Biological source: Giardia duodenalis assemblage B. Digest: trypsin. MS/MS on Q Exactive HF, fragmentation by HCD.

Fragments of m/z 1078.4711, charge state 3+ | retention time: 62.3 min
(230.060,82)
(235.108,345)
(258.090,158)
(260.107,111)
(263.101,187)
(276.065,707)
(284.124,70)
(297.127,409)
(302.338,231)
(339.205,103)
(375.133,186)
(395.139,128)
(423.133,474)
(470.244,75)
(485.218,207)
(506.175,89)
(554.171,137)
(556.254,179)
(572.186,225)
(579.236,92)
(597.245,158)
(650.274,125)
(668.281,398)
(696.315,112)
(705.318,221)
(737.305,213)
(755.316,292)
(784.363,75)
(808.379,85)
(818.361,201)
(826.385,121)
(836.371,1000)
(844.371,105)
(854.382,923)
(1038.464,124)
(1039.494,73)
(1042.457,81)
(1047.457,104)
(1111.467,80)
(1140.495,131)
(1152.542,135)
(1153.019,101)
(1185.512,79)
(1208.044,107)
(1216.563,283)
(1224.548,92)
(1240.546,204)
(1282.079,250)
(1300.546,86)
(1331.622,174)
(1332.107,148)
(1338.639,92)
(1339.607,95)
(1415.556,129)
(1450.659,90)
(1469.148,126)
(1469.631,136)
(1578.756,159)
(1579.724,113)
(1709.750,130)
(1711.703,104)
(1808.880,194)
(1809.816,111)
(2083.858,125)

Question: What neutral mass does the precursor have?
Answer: Take the m/z, subtract 1.00728, multiply what remains by 3, and you get 3232.391 Da.

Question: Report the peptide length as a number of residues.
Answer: 28 residues in total.

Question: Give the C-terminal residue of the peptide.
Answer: Methionine, M.

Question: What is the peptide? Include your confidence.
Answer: EMAQHASVPC[+57.0215]INALDDFGHPLQMVC[+57.0215]DFM
Confidence: near certain

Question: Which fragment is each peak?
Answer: 297.127 -> y2+; 572.186 -> y4+; 1140.495 -> y9+; 1711.703 -> y14+; 597.245 -> b5+; 668.281 -> b6+; 755.316 -> b7+; 854.382 -> b8+; 1111.467 -> b10+; 1224.548 -> b11+; 705.318 -> b13++; 1047.457 -> b19++; 1152.542 -> b21++; 1216.563 -> b22++; 1282.079 -> b23++; 1331.622 -> b24++; 1469.148 -> b26++; 554.171 -> y4-H2O+; 579.236 -> b5-H2O+; 650.274 -> b6-H2O+; 737.305 -> b7-H2O+; 836.371 -> b8-H2O+; 696.315 -> b13-H2O++; 1038.464 -> b19-H2O++; 1208.044 -> b22-NH3++; 826.385 -> a8+; 235.108 -> int DF-CO; 258.090 -> int PC[+57.0215]; 260.107 -> int QM; 263.101 -> int DF; 276.065 -> int C[+57.0215]D; 339.205 -> int PLQ; 375.133 -> int VC[+57.0215]D; 423.133 -> int C[+57.0215]DF; 470.244 -> int VPC[+57.0215]I; 485.218 -> int PC[+57.0215]IN; 506.175 -> int MVC[+57.0215]D; 556.254 -> int PC[+57.0215]INA

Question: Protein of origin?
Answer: ornithine carbamoyltransferase (QR46_4600, A0A132NMX2), residues 133 to 160.

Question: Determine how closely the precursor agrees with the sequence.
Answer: m/z (calc) = 1078.4709; error = +0.2 ppm.